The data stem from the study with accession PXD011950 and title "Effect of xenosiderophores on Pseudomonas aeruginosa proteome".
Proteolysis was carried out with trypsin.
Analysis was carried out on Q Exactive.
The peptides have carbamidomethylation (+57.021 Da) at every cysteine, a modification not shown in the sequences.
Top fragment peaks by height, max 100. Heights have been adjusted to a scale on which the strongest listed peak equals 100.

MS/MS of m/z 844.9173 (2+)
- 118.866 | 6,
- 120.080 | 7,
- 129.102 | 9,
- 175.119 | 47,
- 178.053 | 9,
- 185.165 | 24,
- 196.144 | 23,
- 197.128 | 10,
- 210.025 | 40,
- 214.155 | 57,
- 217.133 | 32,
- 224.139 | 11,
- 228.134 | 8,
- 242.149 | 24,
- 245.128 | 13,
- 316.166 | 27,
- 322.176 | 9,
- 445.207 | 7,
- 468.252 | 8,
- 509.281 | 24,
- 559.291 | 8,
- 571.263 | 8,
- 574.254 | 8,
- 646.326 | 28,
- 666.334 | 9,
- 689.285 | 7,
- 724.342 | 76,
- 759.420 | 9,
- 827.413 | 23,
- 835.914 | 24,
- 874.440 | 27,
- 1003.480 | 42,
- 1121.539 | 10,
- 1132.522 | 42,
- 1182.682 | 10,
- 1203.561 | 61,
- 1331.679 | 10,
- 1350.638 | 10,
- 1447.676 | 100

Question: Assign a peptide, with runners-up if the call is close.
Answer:
1. QLPFAEEDLSQAANR (confidence 99%)

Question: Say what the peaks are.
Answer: 175.12 -> y1, 559.29 -> y5, 646.33 -> y6, 759.42 -> y7, 874.44 -> y8, 1003.48 -> y9, 1132.52 -> y10, 1203.56 -> y11, 1350.64 -> y12, 1447.68 -> y13, 724.34 -> y13²⁺, 242.15 -> b2, 224.14 -> b2-H2O, 322.18 -> b3-NH3, 214.16 -> a2, 835.91 -> p-H2O²⁺, 217.13 -> internal PF-CO, 245.13 -> internal PF, 316.17 -> internal PFA, 445.21 -> internal PFAE, 574.25 -> internal PFAEE, 120.08 -> immonium F

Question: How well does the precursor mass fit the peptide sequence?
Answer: Expected m/z 844.9156; deviation +2.1 ppm.

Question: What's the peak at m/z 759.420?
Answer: The annotation at m/z 759.420 is y7, which stands for the last 7 residues (LSQAANR), charge 1+.

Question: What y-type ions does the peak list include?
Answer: y1, y5, y6, y7, y8, y9, y10, y11, y12 and y13.